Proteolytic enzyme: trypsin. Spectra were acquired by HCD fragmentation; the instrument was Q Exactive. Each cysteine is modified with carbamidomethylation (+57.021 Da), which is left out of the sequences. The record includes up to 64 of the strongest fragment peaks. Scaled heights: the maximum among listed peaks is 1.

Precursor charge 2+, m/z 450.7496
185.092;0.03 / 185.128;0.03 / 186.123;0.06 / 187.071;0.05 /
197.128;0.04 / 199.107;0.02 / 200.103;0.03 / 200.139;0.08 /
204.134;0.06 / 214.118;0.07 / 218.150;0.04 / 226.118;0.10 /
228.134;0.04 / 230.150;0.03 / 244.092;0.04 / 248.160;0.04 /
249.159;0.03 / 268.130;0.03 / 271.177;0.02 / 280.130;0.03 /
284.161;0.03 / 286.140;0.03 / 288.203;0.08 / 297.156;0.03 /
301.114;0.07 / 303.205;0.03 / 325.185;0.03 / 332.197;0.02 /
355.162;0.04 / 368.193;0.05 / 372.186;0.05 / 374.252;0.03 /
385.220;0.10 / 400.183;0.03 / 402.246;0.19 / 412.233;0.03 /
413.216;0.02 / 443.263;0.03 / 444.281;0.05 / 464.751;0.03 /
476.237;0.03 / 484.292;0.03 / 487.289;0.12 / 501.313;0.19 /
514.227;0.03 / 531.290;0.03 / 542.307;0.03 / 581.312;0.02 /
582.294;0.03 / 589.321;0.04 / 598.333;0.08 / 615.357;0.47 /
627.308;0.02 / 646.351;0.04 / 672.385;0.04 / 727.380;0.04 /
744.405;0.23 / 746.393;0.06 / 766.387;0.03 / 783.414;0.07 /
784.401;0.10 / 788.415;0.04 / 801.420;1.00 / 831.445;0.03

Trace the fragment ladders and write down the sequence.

The neutral mass calculated from the precursor m/z 450.7496 and charge 2+ is 899.485 Da.

y series, C-terminal residue first, counted from water plus a proton (19.018):
y2 288.203: +269.185 = a gap consistent with L/I + R
y3 402.246: +114.043 = N
y4 501.313: +99.067 = V
y5 615.357: +114.044 = N
y6 744.405: +129.048 = E
y7 801.420: +57.015 = G
Subtracting the last y ion from MH+: 99.07 = V

b series from the N-terminal end, starting value H+ (1.007):
b ion 286.140: +285.133 = a gap consistent with E + R, or V + W
b ion 400.183: +114.043 = N

These singly charged ions give only part of the sequence: VGENVN[269.185 Da].

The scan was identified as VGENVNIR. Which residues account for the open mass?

269.185: IR, 269.185 by calculation
The peptide's calculated mass is 899.482 Da.

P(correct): 0.99
Fragment annotation:
ion	m/z
y2	288.203
y3	402.246
y4	501.313
y5	615.357
y6	744.405
y7	801.420
b3	286.140
b4	400.183
y2-NH3	271.177
y3-NH3	385.220
y4-NH3	484.292
y5-NH3	598.333
y6-NH3	727.380
y7-H2O	783.414
y7-NH3	784.401
b3-H2O	268.130
a4	372.186
internal NV-CO	186.123
internal GE	187.071
internal NI-CO	200.139
internal NV	214.118
internal NI	228.134
internal EN	244.092
internal GEN	301.114